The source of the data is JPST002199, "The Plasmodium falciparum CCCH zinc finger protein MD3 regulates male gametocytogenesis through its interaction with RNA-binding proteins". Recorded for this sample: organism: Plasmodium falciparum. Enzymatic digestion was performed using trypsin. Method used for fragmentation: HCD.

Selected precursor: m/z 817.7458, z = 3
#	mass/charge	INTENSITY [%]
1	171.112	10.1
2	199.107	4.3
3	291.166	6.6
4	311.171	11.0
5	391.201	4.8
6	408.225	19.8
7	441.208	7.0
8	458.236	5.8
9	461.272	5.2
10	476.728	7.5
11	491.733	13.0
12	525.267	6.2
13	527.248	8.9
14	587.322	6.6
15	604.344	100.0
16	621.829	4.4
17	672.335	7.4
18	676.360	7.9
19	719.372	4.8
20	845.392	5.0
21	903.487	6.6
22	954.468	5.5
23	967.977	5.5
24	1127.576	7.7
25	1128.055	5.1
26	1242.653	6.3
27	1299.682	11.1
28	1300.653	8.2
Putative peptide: TPGSSSGASLHAVGPNQGGLSQGLSGK
P(correct): 90%
Modified residues: none
Explained intensity: 32%
Bonds covered: 10 of 26
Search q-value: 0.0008
Measured neutral mass: 2450.216 Da
Termini: one end was not made by the enzyme
Order not fixed by the main ion series: T1-P2, G3-L10, P15-Q17, G18-L20, S21-Q22, G23-L24, S25-K27
Ion assignments:
ion	m/z
a2	171.112
b2	199.107
y3	291.166
y5	461.272
b11²⁺	491.733
b12²⁺	527.248
y13²⁺	621.829
y7	676.360
b10	845.392
y10	903.487
y12-H2O	1127.576
y13	1242.653
y14	1299.682